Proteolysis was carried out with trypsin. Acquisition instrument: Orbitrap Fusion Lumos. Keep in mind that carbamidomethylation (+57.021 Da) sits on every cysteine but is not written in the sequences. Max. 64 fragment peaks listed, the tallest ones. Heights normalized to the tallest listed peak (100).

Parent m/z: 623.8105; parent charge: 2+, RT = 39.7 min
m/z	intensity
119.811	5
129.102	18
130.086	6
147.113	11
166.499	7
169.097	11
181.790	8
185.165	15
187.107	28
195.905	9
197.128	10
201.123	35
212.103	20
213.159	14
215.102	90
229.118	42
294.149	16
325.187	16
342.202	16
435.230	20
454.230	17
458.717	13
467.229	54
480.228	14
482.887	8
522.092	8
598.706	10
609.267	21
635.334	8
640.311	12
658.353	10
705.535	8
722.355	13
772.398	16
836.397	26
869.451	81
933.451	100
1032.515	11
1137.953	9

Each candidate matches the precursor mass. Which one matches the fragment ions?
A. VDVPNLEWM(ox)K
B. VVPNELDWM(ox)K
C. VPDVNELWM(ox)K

A, which is VDVPNLEWM(ox)K. Matched b and y fragment ions: 10 for A, 3 for B and 6 for C.

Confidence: 99%
What each peak is: 147.113 = y1, 294.149 = y2, 480.228 = y3, 609.267 = y4, 722.355 = y5, 836.397 = y6, 933.451 = y7, 467.229 = y7++, 1032.515 = y8, 215.102 = b2, 129.102 = y1-H2O, 130.086 = y1-NH3, 658.353 = y5-CH4SO, 772.398 = y6-CH4SO, 869.451 = y7-CH4SO, 435.230 = y7-CH4SO++, 458.717 = y7-NH3++, 187.107 = a2, 197.128 = int VP, 212.103 = int PN, 325.187 = int PNL, 454.230 = int PNLE, 640.311 = int PNLEW